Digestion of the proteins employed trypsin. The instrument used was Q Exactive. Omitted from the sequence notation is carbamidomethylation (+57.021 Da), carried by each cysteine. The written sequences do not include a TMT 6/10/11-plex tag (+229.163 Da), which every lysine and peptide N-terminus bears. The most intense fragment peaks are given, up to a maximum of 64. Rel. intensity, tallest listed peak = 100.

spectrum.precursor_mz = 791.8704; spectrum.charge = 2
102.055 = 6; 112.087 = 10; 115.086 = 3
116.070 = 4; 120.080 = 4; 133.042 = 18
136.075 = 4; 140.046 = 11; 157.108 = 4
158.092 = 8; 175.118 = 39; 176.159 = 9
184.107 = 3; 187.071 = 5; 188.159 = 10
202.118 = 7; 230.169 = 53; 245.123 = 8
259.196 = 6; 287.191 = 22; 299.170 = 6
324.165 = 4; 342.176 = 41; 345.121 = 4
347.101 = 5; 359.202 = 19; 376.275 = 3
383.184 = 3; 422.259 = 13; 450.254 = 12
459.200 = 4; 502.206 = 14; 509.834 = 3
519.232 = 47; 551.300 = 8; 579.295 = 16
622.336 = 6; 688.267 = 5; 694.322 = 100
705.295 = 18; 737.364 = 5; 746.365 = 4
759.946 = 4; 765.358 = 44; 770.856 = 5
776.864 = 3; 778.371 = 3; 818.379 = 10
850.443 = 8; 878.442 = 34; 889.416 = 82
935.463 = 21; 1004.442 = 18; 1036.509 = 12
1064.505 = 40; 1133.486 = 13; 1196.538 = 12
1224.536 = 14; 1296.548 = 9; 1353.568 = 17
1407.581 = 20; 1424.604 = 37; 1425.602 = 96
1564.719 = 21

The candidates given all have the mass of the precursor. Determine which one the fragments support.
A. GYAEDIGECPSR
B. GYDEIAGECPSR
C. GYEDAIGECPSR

C
Matched b and y fragment ions: 14 for A, 14 for B and 18 for C.

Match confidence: 0.99
Fragment annotation:
| m/z | ion |
|---|---|
| 175.12 | y1 |
| 359.20 | y3 |
| 519.23 | y4 |
| 705.30 | y6 |
| 818.38 | y7 |
| 889.42 | y8 |
| 1004.44 | y9 |
| 1133.49 | y10 |
| 1296.55 | y11 |
| 287.19 | b1 |
| 450.25 | b2 |
| 579.30 | b3 |
| 694.32 | b4 |
| 765.36 | b5 |
| 878.44 | b6 |
| 935.46 | b7 |
| 1064.51 | b8 |
| 1224.54 | b9 |
| 157.11 | y1-H2O |
| 158.09 | y1-NH3 |
| 245.12 | y2-NH3 |
| 342.18 | y3-NH3 |
| 502.21 | y4-NH3 |
| 688.27 | y6-NH3 |
| 259.20 | a1 |
| 422.26 | a2 |
| 551.30 | a3 |
| 737.36 | a5 |
| 850.44 | a6 |
| 1036.51 | a8 |
| 1196.54 | a9 |
| 187.07 | int. DA |
| 345.12 | int. CPS |
| 347.10 | int. GEC |
| 102.06 | Imm-E |
| 112.09 | Imm-R-NH3 |
| 133.04 | Imm-C(cam) |
| 136.08 | Imm-Y |
| 230.17 | tag ion |